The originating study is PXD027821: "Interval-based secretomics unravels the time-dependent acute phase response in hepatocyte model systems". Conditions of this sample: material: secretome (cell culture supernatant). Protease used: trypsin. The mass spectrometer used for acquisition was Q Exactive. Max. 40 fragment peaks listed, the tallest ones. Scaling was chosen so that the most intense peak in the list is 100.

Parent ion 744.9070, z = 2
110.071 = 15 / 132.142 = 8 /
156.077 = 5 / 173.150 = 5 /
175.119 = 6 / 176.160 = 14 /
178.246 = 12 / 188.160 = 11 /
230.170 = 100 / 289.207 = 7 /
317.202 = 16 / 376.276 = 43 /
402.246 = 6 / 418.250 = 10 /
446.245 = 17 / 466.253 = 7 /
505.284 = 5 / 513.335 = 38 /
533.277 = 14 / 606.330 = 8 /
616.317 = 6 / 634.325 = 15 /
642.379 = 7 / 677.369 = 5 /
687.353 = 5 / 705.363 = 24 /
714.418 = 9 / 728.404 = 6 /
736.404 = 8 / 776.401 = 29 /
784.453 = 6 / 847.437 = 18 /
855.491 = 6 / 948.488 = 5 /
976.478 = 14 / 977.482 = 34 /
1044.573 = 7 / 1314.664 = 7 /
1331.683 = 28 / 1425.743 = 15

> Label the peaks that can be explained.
{"y1 +K(tmt)": 376.28, "y2 +H": 513.34, "y3 +E": 642.38, "y5 +AA": 784.45, "y6 +A": 855.49, "b1 +(tmt)-S": 317.20, "b2 +E": 446.25, "b3 +S": 533.28, "b4 +T": 634.33, "b5 +A": 705.36, "b6 +A": 776.40, "b7 +A": 847.44, "b8 +E": 976.48, "b4-H2O": 616.32, "b5-H2O": 687.35, "a1": 289.21, "a2": 418.25, "a3": 505.28, "a4": 606.33, "a5": 677.37, "a8": 948.49, "imm(H)": 110.07, "intact tag": 230.17}

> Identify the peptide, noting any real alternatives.
#1 (tmt)-SESTAAAEHK(tmt) [99%]